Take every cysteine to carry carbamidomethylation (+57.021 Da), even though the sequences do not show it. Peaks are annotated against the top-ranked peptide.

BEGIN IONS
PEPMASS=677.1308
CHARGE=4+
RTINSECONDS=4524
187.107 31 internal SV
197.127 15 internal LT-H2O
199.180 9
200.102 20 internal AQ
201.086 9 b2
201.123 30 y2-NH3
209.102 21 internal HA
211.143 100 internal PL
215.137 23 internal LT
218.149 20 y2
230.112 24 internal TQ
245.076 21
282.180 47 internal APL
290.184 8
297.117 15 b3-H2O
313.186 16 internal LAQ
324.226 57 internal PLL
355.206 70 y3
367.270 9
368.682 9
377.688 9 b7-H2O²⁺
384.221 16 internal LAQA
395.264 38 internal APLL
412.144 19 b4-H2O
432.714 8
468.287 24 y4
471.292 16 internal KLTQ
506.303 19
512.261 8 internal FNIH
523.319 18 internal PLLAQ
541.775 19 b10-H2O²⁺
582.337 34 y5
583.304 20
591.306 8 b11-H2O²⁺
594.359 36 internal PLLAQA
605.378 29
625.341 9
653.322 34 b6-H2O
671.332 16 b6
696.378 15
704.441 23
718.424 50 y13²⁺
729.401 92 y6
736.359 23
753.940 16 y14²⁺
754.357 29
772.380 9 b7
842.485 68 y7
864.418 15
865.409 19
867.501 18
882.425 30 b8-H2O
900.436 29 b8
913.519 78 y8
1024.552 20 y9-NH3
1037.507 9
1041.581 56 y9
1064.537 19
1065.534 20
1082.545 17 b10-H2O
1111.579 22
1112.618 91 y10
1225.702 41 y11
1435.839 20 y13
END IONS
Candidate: EANDKLTQLSVAPLLAQAIFNIHAK
Confidence: 0.99
Mods: none; Molecular formula: C122H201N33O36; Theoretical neutral mass: 2704.4912 Da; Bond coverage: 16 of 24; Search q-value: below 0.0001; Organism: Phaeodactylum tricornutum

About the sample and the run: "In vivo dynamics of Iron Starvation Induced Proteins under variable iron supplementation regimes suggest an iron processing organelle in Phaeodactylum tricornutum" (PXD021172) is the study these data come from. This sample is of Phaeodactylum tricornutum origin. Sample details: material: cells. Enzyme used for proteolysis: trypsin. MS/MS acquired on Q Exactive Plus.